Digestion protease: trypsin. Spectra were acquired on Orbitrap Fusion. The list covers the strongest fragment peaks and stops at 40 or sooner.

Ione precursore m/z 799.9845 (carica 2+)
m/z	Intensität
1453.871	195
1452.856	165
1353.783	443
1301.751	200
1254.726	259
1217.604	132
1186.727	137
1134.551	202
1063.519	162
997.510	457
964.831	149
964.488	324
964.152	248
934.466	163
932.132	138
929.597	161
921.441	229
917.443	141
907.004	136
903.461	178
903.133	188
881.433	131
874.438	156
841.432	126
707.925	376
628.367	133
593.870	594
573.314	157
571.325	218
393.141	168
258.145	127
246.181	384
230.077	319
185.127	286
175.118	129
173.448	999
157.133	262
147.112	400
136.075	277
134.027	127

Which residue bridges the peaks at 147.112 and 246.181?
gap=99.069; residue=valine (V); residue mass=99.068

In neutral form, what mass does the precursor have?
1597.954 Da, found by subtracting 1.00728 from the m/z and multiplying the difference by 2.

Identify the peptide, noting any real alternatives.
AILDGTVFRAPIVVK, secure

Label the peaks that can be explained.
147.11: y1 | 157.13: a2 | 185.13: b2 | 246.18: y2 | 258.15: internal-GTV | 571.33: b11²⁺ | 593.87: y11²⁺ | 707.93: y13²⁺ | 929.60: y8 | 1186.73: y11 | 1254.73: b12 | 1301.75: y12 | 1353.78: b13 | 1452.86: b14 | 1453.87: b14 iso1

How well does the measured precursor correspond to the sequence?
That is an error of -0.7 ppm, since the calculated m/z is 799.9851.